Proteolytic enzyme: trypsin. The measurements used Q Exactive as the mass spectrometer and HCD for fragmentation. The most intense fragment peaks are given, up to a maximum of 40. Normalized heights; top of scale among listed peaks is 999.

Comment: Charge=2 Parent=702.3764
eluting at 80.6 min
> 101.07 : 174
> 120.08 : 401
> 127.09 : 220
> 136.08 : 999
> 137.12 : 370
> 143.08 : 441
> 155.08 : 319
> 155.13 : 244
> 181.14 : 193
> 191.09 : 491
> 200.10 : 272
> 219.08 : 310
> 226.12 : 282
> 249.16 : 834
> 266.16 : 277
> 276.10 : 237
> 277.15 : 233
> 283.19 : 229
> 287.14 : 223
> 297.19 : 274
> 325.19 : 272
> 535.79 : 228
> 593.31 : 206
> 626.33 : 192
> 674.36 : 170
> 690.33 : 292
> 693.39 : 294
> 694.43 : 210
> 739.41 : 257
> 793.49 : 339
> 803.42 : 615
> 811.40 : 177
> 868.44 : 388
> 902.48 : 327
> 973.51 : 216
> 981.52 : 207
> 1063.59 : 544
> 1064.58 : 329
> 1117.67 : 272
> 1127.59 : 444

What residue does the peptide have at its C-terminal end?
Arginine, R.

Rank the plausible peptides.
YLGPAVLM[+15.9949]QAYR[+6.0201] (prob. 0.99)

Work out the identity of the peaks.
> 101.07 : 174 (immonium Q)
> 120.08 : 401 (?)
> 127.09 : 220 (?)
> 136.08 : 999 (immonium Y)
> 137.12 : 370 (?)
> 143.08 : 441 (?)
> 155.08 : 319 (?)
> 155.13 : 244 (?)
> 181.14 : 193 (y1)
> 191.09 : 491 (?)
> 200.10 : 272 (?)
> 219.08 : 310 (?)
> 226.12 : 282 (GPA internal)
> 249.16 : 834 (a2)
> 266.16 : 277 (?)
> 276.10 : 237 (?)
> 277.15 : 233 (b2)
> 283.19 : 229 (?)
> 287.14 : 223 (?)
> 297.19 : 274 (?)
> 325.19 : 272 (GPAV internal)
> 535.79 : 228 (y9(2+))
> 593.31 : 206 (?)
> 626.33 : 192 (y5-CH4SO)
> 674.36 : 170 (?)
> 690.33 : 292 (y5)
> 693.39 : 294 (?)
> 694.43 : 210 (?)
> 739.41 : 257 (?)
> 793.49 : 339 (?)
> 803.42 : 615 (y6)
> 811.40 : 177 (?)
> 868.44 : 388 (?)
> 902.48 : 327 (y7)
> 973.51 : 216 (?)
> 981.52 : 207 (?)
> 1063.59 : 544 (y10-CH4SO)
> 1064.58 : 329 (?)
> 1117.67 : 272 (?)
> 1127.59 : 444 (y10)